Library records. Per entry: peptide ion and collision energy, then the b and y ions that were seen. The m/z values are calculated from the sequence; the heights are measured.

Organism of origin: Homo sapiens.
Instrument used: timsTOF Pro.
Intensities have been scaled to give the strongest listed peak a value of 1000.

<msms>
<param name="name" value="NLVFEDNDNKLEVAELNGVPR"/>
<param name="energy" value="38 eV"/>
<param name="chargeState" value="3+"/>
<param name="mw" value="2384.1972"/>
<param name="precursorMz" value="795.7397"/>
<moz>228.134 327.203 328.198 428.238 428.262 542.293 542.305 655.389 777.418 784.431 834.439 855.468 865.915 891.953 922.457 954.537 956.474 1007.989 1030.008 1079.542 1083.579 1136.084 1196.663 1302.632 1431.675</moz>
<ab>54 1000 436 645 995 677 446 349 441 500 624 269 328 591 430 188 393 425 441 607 333 511 339 226 215</ab>
<label>"b2" "b3" "y6^2" "y8^2" "y4" "y10^2" "y5" "y6" "y14^2" "y7" "y15^2" "y8" "b15^2" "y16^2" "b16^2" "y9" "y17^2" "b18^2" "y18^2" "y19^2" "y10" "y20^2" "y11" "b11" "b12"</label>
</msms>

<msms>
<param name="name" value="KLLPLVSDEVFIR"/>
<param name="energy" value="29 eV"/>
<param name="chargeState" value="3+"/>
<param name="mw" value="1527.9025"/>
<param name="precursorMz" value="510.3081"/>
<moz>288.203 355.270 435.271 534.340 565.407 663.382 664.476 778.409 865.441 866.535 964.510 995.577</moz>
<ab>611 611 489 1000 1000 641 649 794 748 603 473 824</ab>
<label>"y2" "b3" "y3" "y4" "b5" "y5" "b6" "y6" "y7" "b8" "y8" "b9"</label>
</msms>

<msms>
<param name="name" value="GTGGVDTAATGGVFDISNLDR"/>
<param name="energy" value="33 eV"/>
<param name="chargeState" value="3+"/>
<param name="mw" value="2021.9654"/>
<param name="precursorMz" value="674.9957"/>
<moz>372.188 490.246 517.273 604.305 659.299 717.389 718.362 730.337 831.384 832.416 945.427 979.484 1044.496 1078.553 1192.596</moz>
<ab>448 284 492 754 929 519 584 584 355 831 415 1000 546 536 180</ab>
<label>"b5" "y8^2" "y4" "y5" "b8" "y6" "y14^2" "b9" "b10" "y7" "b12" "y8" "b13" "y9" "y11"</label>
</msms>

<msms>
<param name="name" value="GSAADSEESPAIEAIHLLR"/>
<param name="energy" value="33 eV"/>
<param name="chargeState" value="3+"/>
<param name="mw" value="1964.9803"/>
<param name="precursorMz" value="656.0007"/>
<moz>288.203 401.287 402.162 482.801 518.319 538.346 566.846 610.362 618.237 651.430 722.467 739.404 782.920 840.434 851.510 875.952 964.594 1035.631 1132.684</moz>
<ab>577 370 394 528 516 342 605 1000 187 366 650 333 435 582 358 411 268 195 94</ab>
<label>"y2" "y3" "b5" "y8^2" "y9^2" "y4" "y10^2" "y11^2" "b7" "y5" "y6" "y13^2" "y14^2" "y15^2" "y7" "y16^2" "y8" "y9" "y10"</label>
</msms>

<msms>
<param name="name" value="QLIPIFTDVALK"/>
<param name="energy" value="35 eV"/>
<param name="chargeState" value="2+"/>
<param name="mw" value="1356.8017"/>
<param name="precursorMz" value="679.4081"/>
<moz>242.150 260.197 355.234 430.302 545.329 793.445 906.529 1003.582 1116.666</moz>
<ab>689 675 359 411 187 474 48 1000 607</ab>
<label>"b2" "y2" "b3" "y4" "y5" "y7" "y8" "y9" "y10"</label>
</msms>

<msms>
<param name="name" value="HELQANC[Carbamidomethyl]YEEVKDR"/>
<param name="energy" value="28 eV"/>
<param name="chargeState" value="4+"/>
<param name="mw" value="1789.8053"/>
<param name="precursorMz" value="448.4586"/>
<moz>267.109 290.146 290.148 380.193 388.201 418.241 508.251 517.309 549.748 579.289 606.769 646.352 693.331 775.394 827.380 938.458 1098.488</moz>
<ab>1000 259 598 372 229 432 485 542 331 308 462 722 323 598 38 320 274</ab>
<label>"b2" "y2" "b5^2" "b3" "y6^2" "y3" "b4" "y4" "y8^2" "b5" "y9^2" "y5" "b6" "y6" "y13^2" "y7" "y8"</label>
</msms>

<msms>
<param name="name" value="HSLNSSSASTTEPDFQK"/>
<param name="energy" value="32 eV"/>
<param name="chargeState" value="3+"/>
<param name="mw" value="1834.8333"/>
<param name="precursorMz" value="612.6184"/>
<moz>225.098 338.182 422.240 452.225 486.723 539.257 626.289 634.320 713.321 763.362 784.358 845.371 864.410 871.390 965.457 1052.490</moz>
<ab>929 623 519 361 809 459 574 1000 978 596 508 284 312 333 344 372</ab>
<label>"b2" "b3" "y3" "b4" "b10^2" "b5" "b6" "y5" "b7" "y6" "b8" "b16^2" "y7" "b9" "y8" "y9"</label>
</msms>

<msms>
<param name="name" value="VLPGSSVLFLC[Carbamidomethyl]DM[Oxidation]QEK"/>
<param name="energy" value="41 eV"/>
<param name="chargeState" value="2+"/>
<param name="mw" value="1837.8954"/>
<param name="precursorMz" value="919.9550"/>
<moz>276.155 367.234 454.266 541.298 551.249 640.366 666.276 753.451 826.307 900.519 939.391 1013.603 1086.459 1199.543 1298.612 1529.697 1626.750</moz>
<ab>347 727 372 769 636 802 504 719 669 1000 694 306 645 339 537 322 827</ab>
<label>"y2" "b4" "b5" "b6" "y4" "b7" "y5" "b8" "y6" "b9" "y7" "b10" "y8" "y9" "y10" "y13" "y14"</label>
</msms>

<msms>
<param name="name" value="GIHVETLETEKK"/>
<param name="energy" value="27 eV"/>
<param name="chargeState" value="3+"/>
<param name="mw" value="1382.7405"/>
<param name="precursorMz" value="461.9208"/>
<moz>308.172 407.240 490.756 505.298 536.283 607.325 619.325 634.341 637.330 747.425 848.472 977.515</moz>
<ab>414 344 442 1000 309 333 309 417 719 551 189 151</ab>
<label>"b3" "b4" "b9^2" "y4" "b5" "y10^2" "b11^2" "y5" "b6" "y6" "y7" "y8"</label>
</msms>